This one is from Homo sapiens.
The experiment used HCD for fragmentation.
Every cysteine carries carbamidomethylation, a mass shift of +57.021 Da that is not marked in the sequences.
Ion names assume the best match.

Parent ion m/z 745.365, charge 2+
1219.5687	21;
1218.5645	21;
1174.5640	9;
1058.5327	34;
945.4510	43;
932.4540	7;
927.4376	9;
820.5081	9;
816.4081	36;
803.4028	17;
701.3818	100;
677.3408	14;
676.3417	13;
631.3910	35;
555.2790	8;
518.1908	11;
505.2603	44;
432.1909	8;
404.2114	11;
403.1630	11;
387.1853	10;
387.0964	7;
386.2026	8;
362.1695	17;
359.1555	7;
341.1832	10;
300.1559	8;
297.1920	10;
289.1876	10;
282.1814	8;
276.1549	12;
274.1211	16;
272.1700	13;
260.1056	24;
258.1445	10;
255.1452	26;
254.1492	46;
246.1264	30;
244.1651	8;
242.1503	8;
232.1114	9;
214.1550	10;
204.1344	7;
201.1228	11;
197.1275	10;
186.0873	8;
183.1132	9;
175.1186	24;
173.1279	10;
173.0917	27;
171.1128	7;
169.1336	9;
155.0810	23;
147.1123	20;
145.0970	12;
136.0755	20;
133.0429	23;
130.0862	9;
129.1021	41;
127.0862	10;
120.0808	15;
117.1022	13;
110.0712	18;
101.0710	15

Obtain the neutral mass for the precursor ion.
From (m/z − 1.00728) × 2 we get 1488.715 Da.

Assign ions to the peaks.
| m/z | ion |
|---|---|
| 147.1123 | y1 +K |
| 276.1549 | y2 +E |
| 404.2114 | y3 +Q |
| 505.2603 | y4 +T |
| 701.3818 | y6 +PV |
| 816.4081 | y7 +D |
| 945.4510 | y8 +E |
| 1058.5327 | y9 +L |
| 1218.5645 | y10 +C |
| 173.0917 | b2 +AT |
| 432.1909 | b4 +VC |
| 129.1021 | y1-H2O |
| 130.0862 | y1-NH3 |
| 258.1445 | y2-H2O |
| 386.2026 | y3-H2O |
| 387.1853 | y3-NH3 |
| 927.4376 | y8-H2O |
| 155.0810 | b2-H2O |
| 254.1492 | b3-H2O |
| 145.0970 | a2 |
| 244.1651 | a3 |
| 169.1336 | internal PV-CO |
| 173.1279 | internal TV-CO |
| 183.1132 | internal TV-H2O |
| 197.1275 | internal PV |
| 201.1228 | internal TV |
| 232.1114 | internal VC-CO |
| 246.1264 | internal CL-CO |
| 260.1056 | internal VC |
| 274.1211 | internal CL |
| 359.1555 | internal TQE |
| 403.1630 | internal CLE |
| 518.1908 | internal CLED |
| 555.2790 | internal PVTQE |
| 101.0710 | immonium Q |
| 133.0429 | immonium C(cam) |
| 1219.5687 | y10 M+1 |

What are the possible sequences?
- ATVCLEDPVTQEK	99%

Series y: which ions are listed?
y1, y2, y3, y4, y6, y7, y8, y9 and y10.

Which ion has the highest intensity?
The identity of the m/z 701.3818 peak is y6: the last 6 residues (PVTQEK), charge 1+.

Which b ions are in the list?
b2 and b4.